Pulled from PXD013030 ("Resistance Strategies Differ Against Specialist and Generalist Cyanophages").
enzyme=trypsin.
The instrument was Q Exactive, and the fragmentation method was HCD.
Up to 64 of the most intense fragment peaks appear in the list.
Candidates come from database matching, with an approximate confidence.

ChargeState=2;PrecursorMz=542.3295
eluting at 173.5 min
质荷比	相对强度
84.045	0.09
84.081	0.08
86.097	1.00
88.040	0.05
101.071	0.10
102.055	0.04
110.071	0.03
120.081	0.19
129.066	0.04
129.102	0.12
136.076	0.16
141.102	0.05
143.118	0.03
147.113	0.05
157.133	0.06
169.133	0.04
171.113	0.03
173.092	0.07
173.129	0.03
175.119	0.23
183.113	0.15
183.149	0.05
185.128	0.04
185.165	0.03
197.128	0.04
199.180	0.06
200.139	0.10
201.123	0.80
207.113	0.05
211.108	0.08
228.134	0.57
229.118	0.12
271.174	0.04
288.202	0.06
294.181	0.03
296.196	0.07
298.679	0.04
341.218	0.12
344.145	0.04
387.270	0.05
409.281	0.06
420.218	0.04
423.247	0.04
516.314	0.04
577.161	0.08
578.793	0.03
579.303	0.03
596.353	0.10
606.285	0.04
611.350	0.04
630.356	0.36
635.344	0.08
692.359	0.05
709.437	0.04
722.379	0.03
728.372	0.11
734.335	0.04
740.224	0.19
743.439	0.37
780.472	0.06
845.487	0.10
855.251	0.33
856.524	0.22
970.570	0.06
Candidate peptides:
1) LNIINEIVR	98%
Chemical formula: C48H86N14O14 | Calculated mass: 1082.6448 Da | Error: -0.3 ppm | Explained intensity: 44% | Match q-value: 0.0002
Annotated peaks: 175.12: y1, 387.27: y3, 516.31: y4, 630.36: y5, 743.44: y6, 856.52: y7, 970.57: y8, 228.13: b2, 341.22: b3, 211.11: b2-17, 200.14: a2, 84.05: immonium E-18, 86.10: immonium L/I, 102.06: immonium E